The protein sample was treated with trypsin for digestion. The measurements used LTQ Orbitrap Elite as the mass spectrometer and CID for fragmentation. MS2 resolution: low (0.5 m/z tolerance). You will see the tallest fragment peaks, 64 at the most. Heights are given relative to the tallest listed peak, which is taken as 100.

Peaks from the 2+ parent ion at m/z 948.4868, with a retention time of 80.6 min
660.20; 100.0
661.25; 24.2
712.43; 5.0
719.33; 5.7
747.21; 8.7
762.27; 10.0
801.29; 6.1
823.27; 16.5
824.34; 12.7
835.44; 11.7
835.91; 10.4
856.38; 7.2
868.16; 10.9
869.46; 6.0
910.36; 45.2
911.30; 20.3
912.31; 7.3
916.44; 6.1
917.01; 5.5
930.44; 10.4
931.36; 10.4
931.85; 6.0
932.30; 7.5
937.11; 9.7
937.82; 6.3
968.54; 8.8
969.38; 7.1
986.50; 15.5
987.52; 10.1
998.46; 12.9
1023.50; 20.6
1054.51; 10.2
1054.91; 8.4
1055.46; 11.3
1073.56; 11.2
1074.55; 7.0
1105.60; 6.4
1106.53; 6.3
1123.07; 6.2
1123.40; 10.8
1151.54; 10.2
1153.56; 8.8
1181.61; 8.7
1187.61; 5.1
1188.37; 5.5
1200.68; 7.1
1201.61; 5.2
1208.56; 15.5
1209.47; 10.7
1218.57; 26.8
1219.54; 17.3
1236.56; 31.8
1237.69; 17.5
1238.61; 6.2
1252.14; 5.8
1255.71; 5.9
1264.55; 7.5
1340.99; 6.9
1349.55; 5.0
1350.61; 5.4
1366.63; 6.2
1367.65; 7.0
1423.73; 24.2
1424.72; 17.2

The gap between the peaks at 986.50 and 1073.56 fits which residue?
The separation is 87.06, consistent with serine (S) at residue mass 87.03.

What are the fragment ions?
660.20: y5 | 823.27: y6 +Y | 910.36: y7 +S | 1023.50: y8 +I | 1151.54: y9 +Q | 1208.56: y10 +G | 1366.63: y12 +GT | 1423.73: y13 +G | 712.43: y13 2+ | 835.44: y15 2+ +FV | 986.50: b10 | 1073.56: b11 +S | 1236.56: b12 +Y | 1349.55: y12-NH3 | 856.38: b9-NH3 | 968.54: b10-H2O | 1055.46: b11-H2O | 1218.57: b12-H2O | 661.25: y5 isotope | 911.30: y7 isotope | 987.52: b10 isotope | 1074.55: b11 isotope | 1209.47: y10 isotope | 1219.54: b12-H2O isotope | 1237.69: b12 isotope | 1424.72: y13 isotope

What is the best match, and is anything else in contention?
  ILFVGGTGQISYPC[+57.0215]VER | 95%